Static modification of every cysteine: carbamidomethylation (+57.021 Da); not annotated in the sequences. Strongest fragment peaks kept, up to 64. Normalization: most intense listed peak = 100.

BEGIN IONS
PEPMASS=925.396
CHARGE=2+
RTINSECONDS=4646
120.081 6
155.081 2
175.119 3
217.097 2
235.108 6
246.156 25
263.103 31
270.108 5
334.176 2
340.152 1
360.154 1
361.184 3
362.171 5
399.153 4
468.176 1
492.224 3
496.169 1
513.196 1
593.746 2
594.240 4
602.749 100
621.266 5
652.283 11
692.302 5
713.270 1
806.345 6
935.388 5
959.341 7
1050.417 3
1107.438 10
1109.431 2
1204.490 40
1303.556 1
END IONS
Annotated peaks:
175.12: y1
246.16: y2
361.18: y3
492.22: y4
621.27: y5
692.30: y6
806.35: y7
935.39: y8
1050.42: y9
1107.44: y10
1204.49: y11
602.75: y11^2
1303.56: y12
652.28: y12^2
593.75: y11-18^2
594.24: y11-17^2
155.08: internal PG
235.11: internal FD-28
263.10: internal FD
270.11: internal PGD
362.17: internal FDV
399.15: internal PGDE
513.20: internal PGDEN
120.08: Imm-F
Candidate peptides:
- (ac)-NKFDVPGDENAEMDAR, strong, 90%
PTMs: acetylation on the N-terminus; Cleavages seen: 12 of 15; Protein match: Ras GTPase-activating-like protein IQGAP1 (IQGAP1, P46940); Residues the ladder does not order: N1-D4

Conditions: Sample origin: Homo sapiens. The sample: material: formalin-fixed paraffin-embedded tumor tissue; clinical group: diffuse large B-cell lymphoma; mixed: patient tumor and super-SILAC cell line standard; extract: tryptic peptides, strong anion exchange fractionation. MS/MS fragmentation: HCD.